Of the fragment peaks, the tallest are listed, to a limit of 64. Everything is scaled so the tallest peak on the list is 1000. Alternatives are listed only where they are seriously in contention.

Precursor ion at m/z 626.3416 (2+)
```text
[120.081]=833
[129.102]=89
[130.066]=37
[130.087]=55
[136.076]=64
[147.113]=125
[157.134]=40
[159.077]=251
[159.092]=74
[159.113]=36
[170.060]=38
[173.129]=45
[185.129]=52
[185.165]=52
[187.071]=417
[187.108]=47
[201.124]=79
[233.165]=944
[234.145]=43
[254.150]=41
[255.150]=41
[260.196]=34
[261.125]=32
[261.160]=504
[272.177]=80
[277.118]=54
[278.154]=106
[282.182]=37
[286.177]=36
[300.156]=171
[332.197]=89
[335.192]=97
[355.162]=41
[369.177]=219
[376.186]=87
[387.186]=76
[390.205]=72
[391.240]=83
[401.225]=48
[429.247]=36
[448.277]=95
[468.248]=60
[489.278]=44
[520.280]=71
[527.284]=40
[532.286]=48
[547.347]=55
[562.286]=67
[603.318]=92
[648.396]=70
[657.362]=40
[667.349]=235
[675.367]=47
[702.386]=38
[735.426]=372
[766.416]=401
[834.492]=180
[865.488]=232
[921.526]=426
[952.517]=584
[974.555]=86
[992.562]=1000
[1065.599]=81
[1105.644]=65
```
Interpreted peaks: 147.113 y1, 278.154 y2, 391.240 y3, 520.280 y4, 667.349 y5, 766.416 y6, 865.488 y7, 952.517 y8, 1065.599 y9, 187.071 b2, 300.156 b3, 387.186 b4, 129.102 y1-H2O, 130.087 y1-NH3, 261.125 y2-NH3, 369.177 b4-H2O, 468.248 b5-H2O, 159.077 a2, 157.134 int. AL-CO, 159.113 int. SV-CO, 173.129 int. LS-CO, 185.129 int. AL, 187.108 int. SV, 201.124 int. LS, 277.118 int. FE, 286.177 int. SVV, 376.186 int. VFE, 390.205 int. FEI, 120.081 imm F
Best candidate: DALSVVFEIMK (confidence 99%)
Molecular formula: C57H94N12O17S; Calculated mass: 1250.6581 Da; Error: +8.5 ppm; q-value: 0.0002; Protein match: Small ribosomal subunit protein mS27 (Mrps27, D4A3E8); Organism: Rattus norvegicus; Stretches of unproven order: D1-A2
Further peaks fit a co-eluting peptide: FLASVSTVLTSK/2 at m/z 626.87, with 234.145 y2, 261.160 b2, 332.197 b3, 335.192 y3, 448.277 y4, 547.347 y5, 648.396 y6, 735.426 y7, 834.492 y8, 921.526 y9, 992.562 y10, 1105.644 y11

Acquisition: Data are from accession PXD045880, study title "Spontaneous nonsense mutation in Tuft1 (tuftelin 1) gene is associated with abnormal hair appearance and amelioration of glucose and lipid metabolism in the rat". Organism: Rattus norvegicus. Conditions of this sample: strain: BXH6 recombinant inbred; material: liver; genotype: wild type. Proteolysis: trypsin. The fragmentation method was HCD, and the measurements were made on Orbitrap Exploris 480.